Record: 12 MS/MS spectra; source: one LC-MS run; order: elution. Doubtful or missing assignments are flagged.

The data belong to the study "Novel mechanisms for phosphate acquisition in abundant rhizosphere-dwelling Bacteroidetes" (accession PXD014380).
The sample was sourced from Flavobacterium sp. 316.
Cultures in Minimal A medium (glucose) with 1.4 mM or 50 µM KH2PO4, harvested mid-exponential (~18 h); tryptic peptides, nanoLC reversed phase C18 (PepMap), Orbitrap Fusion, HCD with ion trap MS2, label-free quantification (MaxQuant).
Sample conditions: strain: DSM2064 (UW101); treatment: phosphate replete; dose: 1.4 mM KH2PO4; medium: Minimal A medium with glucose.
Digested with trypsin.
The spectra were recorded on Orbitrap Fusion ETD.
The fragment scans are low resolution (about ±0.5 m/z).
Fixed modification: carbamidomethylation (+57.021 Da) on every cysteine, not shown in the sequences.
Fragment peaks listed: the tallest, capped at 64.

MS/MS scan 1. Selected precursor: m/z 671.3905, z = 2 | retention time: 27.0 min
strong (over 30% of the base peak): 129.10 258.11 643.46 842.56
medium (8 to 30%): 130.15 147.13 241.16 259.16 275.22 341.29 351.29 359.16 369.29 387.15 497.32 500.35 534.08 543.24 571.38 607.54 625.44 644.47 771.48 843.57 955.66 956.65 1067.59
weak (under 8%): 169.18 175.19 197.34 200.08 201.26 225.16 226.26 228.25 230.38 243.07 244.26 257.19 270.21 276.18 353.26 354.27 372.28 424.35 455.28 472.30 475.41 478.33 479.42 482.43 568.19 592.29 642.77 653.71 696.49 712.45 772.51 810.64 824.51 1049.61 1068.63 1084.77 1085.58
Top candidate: unassigned

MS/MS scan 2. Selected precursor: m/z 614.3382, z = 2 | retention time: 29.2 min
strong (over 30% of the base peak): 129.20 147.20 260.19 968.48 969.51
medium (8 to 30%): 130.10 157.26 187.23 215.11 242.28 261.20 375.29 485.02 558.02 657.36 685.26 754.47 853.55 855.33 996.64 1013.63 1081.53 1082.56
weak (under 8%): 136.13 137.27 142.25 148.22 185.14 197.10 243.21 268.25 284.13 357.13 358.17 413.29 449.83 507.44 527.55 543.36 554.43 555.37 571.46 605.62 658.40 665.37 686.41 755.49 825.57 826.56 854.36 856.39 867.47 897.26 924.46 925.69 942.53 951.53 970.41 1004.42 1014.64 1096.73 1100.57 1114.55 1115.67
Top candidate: unknown

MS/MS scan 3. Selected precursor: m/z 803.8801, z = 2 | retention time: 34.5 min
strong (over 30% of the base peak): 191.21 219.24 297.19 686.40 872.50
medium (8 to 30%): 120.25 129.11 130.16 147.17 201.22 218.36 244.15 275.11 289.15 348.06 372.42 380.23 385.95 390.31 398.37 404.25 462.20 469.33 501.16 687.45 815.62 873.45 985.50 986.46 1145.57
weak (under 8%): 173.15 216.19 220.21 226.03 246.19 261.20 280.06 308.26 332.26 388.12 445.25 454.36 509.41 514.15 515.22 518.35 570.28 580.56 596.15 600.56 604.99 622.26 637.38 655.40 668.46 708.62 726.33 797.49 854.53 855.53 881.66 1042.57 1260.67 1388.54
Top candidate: none found

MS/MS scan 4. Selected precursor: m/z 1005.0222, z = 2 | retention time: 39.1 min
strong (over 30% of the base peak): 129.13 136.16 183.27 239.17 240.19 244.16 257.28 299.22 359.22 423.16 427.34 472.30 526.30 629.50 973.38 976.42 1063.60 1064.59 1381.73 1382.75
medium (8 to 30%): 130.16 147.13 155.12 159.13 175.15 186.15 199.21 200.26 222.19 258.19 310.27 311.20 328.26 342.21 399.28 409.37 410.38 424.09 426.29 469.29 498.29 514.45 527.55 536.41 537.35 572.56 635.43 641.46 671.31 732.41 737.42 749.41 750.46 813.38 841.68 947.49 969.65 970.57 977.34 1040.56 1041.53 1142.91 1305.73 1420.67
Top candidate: unknown

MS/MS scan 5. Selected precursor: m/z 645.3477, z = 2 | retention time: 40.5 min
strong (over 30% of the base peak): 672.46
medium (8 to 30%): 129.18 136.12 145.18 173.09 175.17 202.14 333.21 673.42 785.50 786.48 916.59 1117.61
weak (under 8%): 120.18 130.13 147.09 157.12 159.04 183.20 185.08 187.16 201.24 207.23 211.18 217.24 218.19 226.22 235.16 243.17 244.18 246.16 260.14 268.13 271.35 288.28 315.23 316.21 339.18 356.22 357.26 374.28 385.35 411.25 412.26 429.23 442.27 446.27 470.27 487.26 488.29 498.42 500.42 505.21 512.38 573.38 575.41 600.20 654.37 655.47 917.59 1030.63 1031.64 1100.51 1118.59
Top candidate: TASNMLPSTVVR[Methyl] (unlikely)
Matched peaks:
  672.46 y6+
  673.42 y6+ isotope
  785.50 y7+
  145.18 a2+
  173.09 b2+
  1117.61 y10+
  786.48 y7+ isotope
  916.59 y8+
  1030.63 y9+
  1118.59 y10+ isotope
  357.26 b4-NH3+
  917.59 y8+ isotope
  505.21 b5+
  488.29 y4+
  288.28 y2+
  1031.64 y9+ isotope
  655.47 y6-NH3+
  356.22 b4-H2O+
  470.27 y4-H2O+
  374.28 b4+
  575.41 y5+
  654.37 y6-H2O+
  260.14 b3+
  1100.51 y10-NH3+
  487.26 b5-H2O+
  600.20 b6-H2O+

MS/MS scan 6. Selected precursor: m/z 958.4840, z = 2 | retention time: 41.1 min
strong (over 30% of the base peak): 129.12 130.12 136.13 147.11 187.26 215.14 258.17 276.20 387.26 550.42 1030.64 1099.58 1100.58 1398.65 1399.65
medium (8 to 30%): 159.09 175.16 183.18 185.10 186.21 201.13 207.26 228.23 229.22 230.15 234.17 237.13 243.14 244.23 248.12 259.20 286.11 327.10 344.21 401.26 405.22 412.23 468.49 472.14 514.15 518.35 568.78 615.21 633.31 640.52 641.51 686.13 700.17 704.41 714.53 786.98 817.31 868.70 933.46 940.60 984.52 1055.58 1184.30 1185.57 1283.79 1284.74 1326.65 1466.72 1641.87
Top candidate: unassigned

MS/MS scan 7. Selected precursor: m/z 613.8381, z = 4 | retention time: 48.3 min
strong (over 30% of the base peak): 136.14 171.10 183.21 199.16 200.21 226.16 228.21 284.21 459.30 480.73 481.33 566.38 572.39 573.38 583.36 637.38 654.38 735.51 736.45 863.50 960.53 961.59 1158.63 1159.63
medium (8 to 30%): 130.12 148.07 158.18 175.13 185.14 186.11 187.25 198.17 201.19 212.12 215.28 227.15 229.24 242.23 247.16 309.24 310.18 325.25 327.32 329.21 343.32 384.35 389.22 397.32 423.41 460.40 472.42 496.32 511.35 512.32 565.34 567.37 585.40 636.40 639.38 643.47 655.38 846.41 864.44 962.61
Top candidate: unidentified

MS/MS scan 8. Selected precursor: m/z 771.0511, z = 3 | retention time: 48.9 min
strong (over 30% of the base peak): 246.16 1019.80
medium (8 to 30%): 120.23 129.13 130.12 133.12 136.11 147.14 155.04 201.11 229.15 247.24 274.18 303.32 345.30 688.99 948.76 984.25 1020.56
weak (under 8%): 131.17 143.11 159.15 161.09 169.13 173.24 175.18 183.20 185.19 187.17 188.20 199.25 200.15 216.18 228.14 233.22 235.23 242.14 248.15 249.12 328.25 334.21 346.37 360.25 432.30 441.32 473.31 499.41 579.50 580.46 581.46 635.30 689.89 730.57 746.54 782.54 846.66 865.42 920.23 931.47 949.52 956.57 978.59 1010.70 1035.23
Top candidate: CIAAGFEAN[Deamidated]IRVESNVFEGVK (likely) / CIAAGFEANIRVESN[Deamidated]VFEGVK (unlikely)
These differ only in where the modification sits.
Matched peaks under the best match:
  246.16 y2+ or a2+
  1019.80 y19++
  274.18 b2+
  948.76 y17++
  345.30 b3+
  688.99 y12++
  147.14 y1+
  984.25 y18++
  129.13 y1-H2O+
  303.32 y3+
  133.12 a1+
  120.23 imm(F)
  229.15 y2-NH3+
  579.50 y5+
  432.30 y4+
  920.23 y16++
  846.66 y15++
  473.31 b5+
  746.54 y13++
  580.46 y5+ isotope

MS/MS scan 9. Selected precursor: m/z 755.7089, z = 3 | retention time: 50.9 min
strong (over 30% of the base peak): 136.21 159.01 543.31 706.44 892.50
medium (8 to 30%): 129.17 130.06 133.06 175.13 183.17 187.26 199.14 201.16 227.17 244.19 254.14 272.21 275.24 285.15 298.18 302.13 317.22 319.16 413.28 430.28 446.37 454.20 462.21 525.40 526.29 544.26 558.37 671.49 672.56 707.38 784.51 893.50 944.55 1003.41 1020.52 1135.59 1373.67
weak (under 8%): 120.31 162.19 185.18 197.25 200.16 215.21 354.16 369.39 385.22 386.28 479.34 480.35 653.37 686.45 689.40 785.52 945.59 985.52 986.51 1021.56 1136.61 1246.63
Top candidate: K[Methyl]GTVGTLICWDQWYPEAAR (possible)
Matched peaks:
  543.31 y5+
  159.01 imm(W)
  706.44 y6+
  892.50 y7+
  136.21 imm(Y)
  784.51 b8+
  272.21 y5++
  707.38 y6+ isotope
  175.13 y1+
  317.22 y3+
  893.50 y7+ isotope
  544.26 y5+ isotope
  944.55 b9+
  671.49 b7+
  1135.59 y9+
  1020.52 y8+
  1003.41 y8-NH3+
  446.37 y4+
  558.37 b6+
  1373.67 b12+
  183.17 b2-NH3+
  785.52 b8+ isotope
  945.59 b9+ isotope
  354.16 y6++
  1021.56 y8+ isotope
  653.37 b7-H2O+
  1136.61 y9+ isotope
  689.40 y6-NH3+

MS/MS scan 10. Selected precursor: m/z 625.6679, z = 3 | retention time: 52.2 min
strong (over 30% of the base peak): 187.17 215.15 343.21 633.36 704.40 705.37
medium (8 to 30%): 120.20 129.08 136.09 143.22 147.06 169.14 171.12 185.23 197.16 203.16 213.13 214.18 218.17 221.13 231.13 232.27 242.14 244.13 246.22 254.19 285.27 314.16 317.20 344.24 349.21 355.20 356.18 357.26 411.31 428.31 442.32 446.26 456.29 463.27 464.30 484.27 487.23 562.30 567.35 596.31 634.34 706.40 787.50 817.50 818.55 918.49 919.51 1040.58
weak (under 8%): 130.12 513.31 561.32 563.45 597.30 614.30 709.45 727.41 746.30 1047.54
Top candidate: VNQ[Deamidated]IGTLTETIAAVNMAK (likely) / VN[Deamidated]QIGTLTETIAAVNMAK (unlikely)
These differ only in where the modification sits.
Matched peaks under the best match:
  704.40 y7+
  343.21 b3+
  633.36 y6+
  705.37 y7+ isotope
  562.30 y5+
  463.27 y4+
  349.21 y3+
  218.17 y2+
  817.50 y8+
  634.34 y6+ isotope
  214.18 b2+
  456.29 b4+
  918.49 y9+
  129.08 y1-H2O+
  197.16 b2-NH3+
  147.06 y1+
  428.31 a4+
  596.31 b6-H2O+
  317.20 y6++
  446.26 y4-NH3+
  1040.58 b10-H2O+
  919.51 y9+ isotope
  818.55 y8+ isotope
  563.45 y5+ isotope
  1047.54 y10+
  513.31 b5+
  709.45 b7-H2O+
  614.30 b6+
  727.41 b7+

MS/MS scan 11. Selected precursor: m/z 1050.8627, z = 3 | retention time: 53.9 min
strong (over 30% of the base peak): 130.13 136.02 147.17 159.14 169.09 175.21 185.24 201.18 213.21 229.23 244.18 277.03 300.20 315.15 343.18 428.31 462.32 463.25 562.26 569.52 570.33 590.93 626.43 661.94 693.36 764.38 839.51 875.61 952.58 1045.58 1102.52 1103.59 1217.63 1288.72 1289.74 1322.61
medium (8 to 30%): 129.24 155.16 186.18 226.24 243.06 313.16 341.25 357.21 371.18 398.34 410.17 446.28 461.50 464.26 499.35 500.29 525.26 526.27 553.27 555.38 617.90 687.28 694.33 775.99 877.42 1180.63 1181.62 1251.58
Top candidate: IAGRPEQAEVEAAIDQAIAN[Deamidated]GPALAMVNSDK (probable)
Matched peaks:
  463.25 y4+
  1102.52 y11+
  661.94 b13++
  626.43 b12++
  590.93 b11++
  185.24 b2+
  875.61 b17++
  1288.72 y13+
  1045.58 y10+
  952.58 b9+
  562.26 y5+
  764.38 y7+
  693.36 y6+
  1103.59 y11+ isotope
  1217.63 y12+
  1322.61 b13+
  147.17 y1+
  1289.74 y13+ isotope
  175.21 y3++
  129.24 y1-H2O+
  526.27 b10++
  464.26 y4+ isotope
  1180.63 b11+
  398.34 b4+
  313.16 b6++
  1181.62 b11+ isotope
  446.28 y4-NH3+
  775.99 b15++
  877.42 y8+
  1251.58 b12+

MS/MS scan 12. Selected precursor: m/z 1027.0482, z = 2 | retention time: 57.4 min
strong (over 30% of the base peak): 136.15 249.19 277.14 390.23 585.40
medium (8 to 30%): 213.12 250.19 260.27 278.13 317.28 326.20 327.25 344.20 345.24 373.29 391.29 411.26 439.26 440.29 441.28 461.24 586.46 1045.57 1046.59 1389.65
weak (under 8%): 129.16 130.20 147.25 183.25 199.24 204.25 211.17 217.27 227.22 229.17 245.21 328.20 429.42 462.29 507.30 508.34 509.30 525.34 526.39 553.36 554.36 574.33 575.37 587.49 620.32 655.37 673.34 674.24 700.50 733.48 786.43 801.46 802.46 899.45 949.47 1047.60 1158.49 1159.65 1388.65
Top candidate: not identified